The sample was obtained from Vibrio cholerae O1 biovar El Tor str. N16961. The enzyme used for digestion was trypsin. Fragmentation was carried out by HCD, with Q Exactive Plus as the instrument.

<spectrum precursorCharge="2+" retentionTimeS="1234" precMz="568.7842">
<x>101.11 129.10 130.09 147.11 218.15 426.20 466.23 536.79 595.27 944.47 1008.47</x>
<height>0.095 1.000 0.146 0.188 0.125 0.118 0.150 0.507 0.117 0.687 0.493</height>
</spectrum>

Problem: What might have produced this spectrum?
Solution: KGEQVETM[+15.9949]AK
Certainty: 0.99

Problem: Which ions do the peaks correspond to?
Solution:
129.10	y1-H2O
944.47	y9-CH4SO
536.79	prec-CH4SO(2+)
1008.47	y9
147.11	y1
466.23	y4
130.09	y1-NH3
218.15	y2
426.20	b4-NH3
595.27	y5
101.11	a1

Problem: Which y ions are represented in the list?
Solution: y1, y2, y4, y5 and y9.